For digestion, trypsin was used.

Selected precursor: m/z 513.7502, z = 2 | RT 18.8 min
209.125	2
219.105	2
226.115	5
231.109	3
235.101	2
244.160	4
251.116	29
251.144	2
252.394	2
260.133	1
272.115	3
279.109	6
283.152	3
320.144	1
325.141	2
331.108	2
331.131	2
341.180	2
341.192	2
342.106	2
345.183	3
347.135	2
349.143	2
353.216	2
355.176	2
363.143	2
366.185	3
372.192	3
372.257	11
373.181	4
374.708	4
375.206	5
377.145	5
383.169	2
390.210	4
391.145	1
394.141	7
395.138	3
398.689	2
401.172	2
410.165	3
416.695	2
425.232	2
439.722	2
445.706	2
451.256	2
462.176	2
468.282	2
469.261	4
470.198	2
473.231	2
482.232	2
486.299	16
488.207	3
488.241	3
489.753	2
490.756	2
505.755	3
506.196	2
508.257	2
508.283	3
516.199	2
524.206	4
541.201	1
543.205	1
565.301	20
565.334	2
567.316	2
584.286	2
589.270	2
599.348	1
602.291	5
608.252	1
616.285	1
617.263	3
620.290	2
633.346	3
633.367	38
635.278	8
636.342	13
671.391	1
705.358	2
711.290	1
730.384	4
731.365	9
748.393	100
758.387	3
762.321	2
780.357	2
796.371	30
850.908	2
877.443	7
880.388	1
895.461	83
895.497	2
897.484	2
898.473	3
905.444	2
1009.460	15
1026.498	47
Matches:
1. MFDFNKPK, firm
PTMs: none; Elemental formula: C48H71N11O12S; Monoisotopic mass: 1025.5004 Da; Precursor mass error: -14.2 ppm; Cleavages seen: 7 of 7; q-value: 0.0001; Precursor neutral mass: 1025.486 Da
Assignments:
244.160 → y2 +PK
372.257 → y3 +K
486.299 → y4 +N
633.367 → y5 +F
748.393 → y6 +D
895.461 → y7 +F
394.141 → b3 +MFD
541.201 → b4 +F
880.388 → b7 +NKP
730.384 → y6-H2O
731.365 → y6-NH3
366.185 → y6-NH3^2
877.443 → y7-H2O
439.722 → y7-NH3^2
383.169 → b6-H2O^2
251.116 → a2
1026.498 → precursor
377.145 → int DFN
390.210 → int FNK
410.165 → int FDF
524.206 → int FDFN